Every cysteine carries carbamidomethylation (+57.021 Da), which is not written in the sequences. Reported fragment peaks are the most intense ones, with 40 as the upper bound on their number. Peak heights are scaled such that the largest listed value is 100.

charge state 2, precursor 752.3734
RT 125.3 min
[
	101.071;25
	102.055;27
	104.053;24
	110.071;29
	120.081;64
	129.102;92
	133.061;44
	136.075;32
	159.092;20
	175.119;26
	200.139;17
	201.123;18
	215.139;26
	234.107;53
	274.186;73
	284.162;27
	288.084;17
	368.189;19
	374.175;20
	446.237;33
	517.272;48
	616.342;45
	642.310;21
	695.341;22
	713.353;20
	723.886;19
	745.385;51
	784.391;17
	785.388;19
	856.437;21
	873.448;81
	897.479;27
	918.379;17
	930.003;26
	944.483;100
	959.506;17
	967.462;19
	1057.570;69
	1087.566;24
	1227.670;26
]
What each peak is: y1 at 133.061, y2 at 234.107, b7 at 642.310, b8 at 713.353, b9 at 784.391, b10 at 897.479, y9-17 at 944.483, y10-17 at 1057.570, b8-18 at 695.341, int. N[Deamidated]GD at 288.084, int. IME at 374.175, E immonium at 102.055, M immonium at 104.053
Assignment: AAN[Deamidated]GDIVAAIMELTN
Estimated confidence: 0.80
Alternatives: anything else (0.20)
Measured neutral mass: 1502.732 Da

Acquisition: The sample: material: tempeh; extract: SDS lysate, S-Trap tryptic peptides. Enzyme: trypsin. Tandem mass spectra were obtained on Orbitrap Exploris 480 by means of HCD fragmentation.